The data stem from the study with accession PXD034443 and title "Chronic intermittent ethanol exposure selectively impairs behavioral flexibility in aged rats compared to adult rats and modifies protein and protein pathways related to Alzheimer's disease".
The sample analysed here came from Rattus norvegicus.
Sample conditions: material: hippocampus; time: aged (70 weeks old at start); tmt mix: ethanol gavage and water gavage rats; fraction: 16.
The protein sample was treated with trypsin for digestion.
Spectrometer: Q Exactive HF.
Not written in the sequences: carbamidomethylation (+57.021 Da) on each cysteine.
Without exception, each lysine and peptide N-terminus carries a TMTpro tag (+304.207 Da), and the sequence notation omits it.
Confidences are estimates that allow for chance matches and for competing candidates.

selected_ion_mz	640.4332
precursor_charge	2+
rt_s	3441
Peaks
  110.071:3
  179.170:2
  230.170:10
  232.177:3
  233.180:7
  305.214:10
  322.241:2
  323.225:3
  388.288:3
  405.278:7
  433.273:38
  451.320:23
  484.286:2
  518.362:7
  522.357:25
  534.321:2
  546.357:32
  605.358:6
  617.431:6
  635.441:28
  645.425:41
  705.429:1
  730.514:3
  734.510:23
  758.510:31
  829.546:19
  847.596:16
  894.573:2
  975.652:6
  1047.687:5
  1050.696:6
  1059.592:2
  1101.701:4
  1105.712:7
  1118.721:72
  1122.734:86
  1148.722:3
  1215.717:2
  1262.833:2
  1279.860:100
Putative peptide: AGVLLAK (prob. 45%); alternatively AGLVLAK (prob. 40%)
These differ by one swap of neighbours.
Observed mass: 1278.852 Da
Fragment matches (best match): 305.214 (intact tag) | 405.278 (a2) | 433.273 (b2) | 451.320 (y1) | 522.357 (y2) | 617.431 (y3-H2O) | 635.441 (y3) | 645.425 (b4) | 730.514 (y4-H2O) | 758.510 (b5) | 829.546 (b6) | 847.596 (y5) | 1279.860 (p)